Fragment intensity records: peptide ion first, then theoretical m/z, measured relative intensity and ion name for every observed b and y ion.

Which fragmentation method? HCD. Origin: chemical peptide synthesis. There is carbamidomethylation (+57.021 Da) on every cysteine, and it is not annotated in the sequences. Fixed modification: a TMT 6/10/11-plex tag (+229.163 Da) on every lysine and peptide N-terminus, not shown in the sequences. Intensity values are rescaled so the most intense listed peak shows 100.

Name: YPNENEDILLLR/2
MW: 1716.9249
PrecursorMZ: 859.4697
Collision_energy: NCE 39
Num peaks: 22
175.119 57 y1
288.203 11 y2
393.234 100 b1
401.287 10 y3
490.286 3 b2
514.371 11 y4
604.329 10 b3
627.455 89 y5
663.357 3 y11^2+
733.372 14 b4
742.482 16 y6
847.415 5 b5
871.525 5 y7
976.457 3 b6
985.568 15 y8
1091.484 42 b7
1114.610 5 y9
1204.568 12 b8
1228.653 8 y10
1317.652 6 b9
1325.706 63 y11
1430.736 3 b10

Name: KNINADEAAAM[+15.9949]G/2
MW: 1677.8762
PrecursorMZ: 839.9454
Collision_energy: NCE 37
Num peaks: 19
223.075 16 y2
294.112 7 y3
365.149 1 y4
557.835 74 b6^2+
587.428 7 b1
622.356 86 b7^2+
657.875 100 b8^2+
693.393 73 b9^2+
701.471 7 b2
728.912 29 b10^2+
802.429 1 b11^2+
814.555 5 b3
928.598 9 b4
999.635 4 b5
1114.662 19 b6
1243.705 14 b7
1314.742 13 b8
1385.779 11 b9
1456.816 5 b10

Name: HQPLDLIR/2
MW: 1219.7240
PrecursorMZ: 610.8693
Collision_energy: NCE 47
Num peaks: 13
175.119 100 y1
288.203 10 y2
367.229 61 b1
401.287 71 y3
410.729 15 b5^2+
495.288 62 b2
516.314 7 y4
629.398 2 y5
705.424 2 b4
726.451 19 y6
820.451 20 b5
854.509 4 y7
933.536 2 b6

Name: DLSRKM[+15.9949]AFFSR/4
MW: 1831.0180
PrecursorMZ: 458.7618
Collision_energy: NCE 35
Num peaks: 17
175.119 42 y1
262.151 12 y2
278.648 4 y4^2+
345.197 88 b1
351.211 21 b4^2+
353.562 4 b5^3+
409.219 50 y3
426.253 4 b7^3+
458.281 42 b2
475.276 100 b8^3+
496.617 25 y10^3+
524.299 8 b9^3+
545.313 17 b3
553.309 21 b10^3+
556.288 50 y4
566.313 4 y7^2+
627.325 38 y5

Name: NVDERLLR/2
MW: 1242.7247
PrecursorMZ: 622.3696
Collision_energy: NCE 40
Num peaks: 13
175.119 100 y1
288.203 12 y2
343.719 11 y5^2+
344.213 42 b1
401.287 22 y3
422.230 22 b5^2+
443.282 23 b2
478.772 5 b6^2+
535.314 15 b7^2+
557.388 7 y4
558.308 99 b3
843.452 6 b5
956.536 5 b6

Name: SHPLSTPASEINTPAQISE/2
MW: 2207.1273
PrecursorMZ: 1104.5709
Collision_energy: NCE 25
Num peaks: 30
235.092 4 y2
317.202 2 b1
348.177 3 y3
454.261 27 b2
476.235 9 y4
618.825 11 b10^2+
644.325 100 y6
664.398 12 b4
675.367 13 b11^2+
732.388 21 b12^2+
745.373 20 y7
751.430 8 b5
782.912 63 b13^2+
831.438 5 b14^2+
852.478 34 b6
859.416 8 y8
866.957 31 b15^2+
930.986 90 b16^2+
972.500 3 y9
987.528 73 b17^2+
1020.568 9 b8
1031.044 19 b18^2+
1107.600 5 b9
1188.574 2 y11
1236.642 14 b10
1349.726 16 b11
1356.664 6 y13
1463.769 11 b12
1564.817 18 b13
1754.881 2 y17

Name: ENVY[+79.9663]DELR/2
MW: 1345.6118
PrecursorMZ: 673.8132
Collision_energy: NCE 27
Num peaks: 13
175.119 43 y1
288.203 100 y2
359.213 26 b1
417.246 74 y3
473.256 8 b2
572.324 11 b3
775.302 4 y5
815.354 8 b4
874.371 5 y6
930.381 66 b5
988.414 14 y7
1059.423 77 b6
1172.507 28 b7

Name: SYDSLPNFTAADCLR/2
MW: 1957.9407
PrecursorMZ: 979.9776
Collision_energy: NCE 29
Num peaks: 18
175.119 18 y1
317.202 16 b1
448.234 58 y3
480.266 5 b2
563.261 6 y4
595.292 85 b3
634.298 5 y5
682.325 30 b4
795.409 75 b5
806.383 7 y7
1153.573 6 b8
1164.547 100 y10
1277.631 4 y11
1325.657 6 b10
1364.663 76 y12
1479.690 6 y13
1511.722 24 b12
1642.753 8 y14